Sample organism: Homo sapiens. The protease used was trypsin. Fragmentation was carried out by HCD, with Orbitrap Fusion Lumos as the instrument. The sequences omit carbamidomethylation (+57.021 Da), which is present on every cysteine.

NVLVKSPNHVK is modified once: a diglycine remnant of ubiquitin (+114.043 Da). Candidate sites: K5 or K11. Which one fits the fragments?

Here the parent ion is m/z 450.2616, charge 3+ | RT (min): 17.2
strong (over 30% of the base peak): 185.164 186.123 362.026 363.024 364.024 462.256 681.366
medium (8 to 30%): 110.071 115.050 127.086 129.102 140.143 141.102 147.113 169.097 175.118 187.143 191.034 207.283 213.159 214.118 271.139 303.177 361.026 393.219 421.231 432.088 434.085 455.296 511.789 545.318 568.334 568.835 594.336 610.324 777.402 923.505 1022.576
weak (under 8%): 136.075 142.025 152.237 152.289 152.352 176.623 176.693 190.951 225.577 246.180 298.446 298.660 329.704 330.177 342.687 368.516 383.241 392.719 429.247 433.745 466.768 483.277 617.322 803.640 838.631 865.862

The peptide is NVLVK(+114.04)SPNHVK; the site is K5. ion(s): y1 at 147.113, y5 at 594.336 and y6 at 681.366 | fits: K5 | does not fit: K11.

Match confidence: 99%
Ion assignments:
110.07,imm(H)
129.10,y1-H2O
147.11,y1
186.12,a2
214.12,b2
246.18,y2
383.24,y3
429.25,internal VK(+114.04)S
455.30,internal LVK(+114.04)
462.26,y7²⁺
511.79,y8²⁺
568.33,y9²⁺
568.84,y9²⁺ 13C
594.34,y5
681.37,y6
923.51,y7
1022.58,y8